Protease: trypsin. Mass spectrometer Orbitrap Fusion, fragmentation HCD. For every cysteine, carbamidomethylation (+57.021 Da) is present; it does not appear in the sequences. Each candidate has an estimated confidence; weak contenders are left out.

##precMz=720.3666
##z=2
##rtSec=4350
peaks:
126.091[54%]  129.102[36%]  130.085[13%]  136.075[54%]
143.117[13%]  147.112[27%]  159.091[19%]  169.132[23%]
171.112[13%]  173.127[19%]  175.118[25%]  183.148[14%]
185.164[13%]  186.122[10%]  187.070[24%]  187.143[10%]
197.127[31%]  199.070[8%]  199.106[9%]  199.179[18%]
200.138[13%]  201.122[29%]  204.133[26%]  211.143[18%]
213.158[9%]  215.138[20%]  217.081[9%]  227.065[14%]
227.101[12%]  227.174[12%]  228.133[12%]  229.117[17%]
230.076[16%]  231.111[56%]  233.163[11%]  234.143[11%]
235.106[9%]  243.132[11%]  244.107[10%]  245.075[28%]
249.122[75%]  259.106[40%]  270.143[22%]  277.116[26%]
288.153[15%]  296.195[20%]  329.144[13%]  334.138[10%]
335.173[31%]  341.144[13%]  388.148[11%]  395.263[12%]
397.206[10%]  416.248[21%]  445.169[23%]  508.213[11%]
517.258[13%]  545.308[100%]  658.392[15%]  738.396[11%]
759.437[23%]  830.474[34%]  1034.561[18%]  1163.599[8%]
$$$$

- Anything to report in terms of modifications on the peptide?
  The answer is no.

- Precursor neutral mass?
  1438.719 Da, which is the difference m/z − 1.00728 multiplied by 2.

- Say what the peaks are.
  * 129.102 = y1-H2O
* 130.085 = y1-NH3
* 147.112 = y1
* 186.122 = y2-H2O
* 204.133 = y2
* 249.122 = a2
* 259.106 = b2-H2O
* 277.116 = b2
* 334.138 = internal-FEG
* 335.173 = y3
* 388.148 = b3-H2O
* 445.169 = b4-H2O
* 545.308 = y5
* 658.392 = y6
* 759.437 = y7
* 830.474 = y8
* 1034.561 = y10
* 1163.599 = y11

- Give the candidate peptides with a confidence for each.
  EFEGFATLPLMGK - confident

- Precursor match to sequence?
  Theoretical m/z = 720.3656, thus error = +1.4 ppm.

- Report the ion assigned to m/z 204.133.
  m/z 204.133 represents y2, namely the last 2 residues (GK), charge 1+.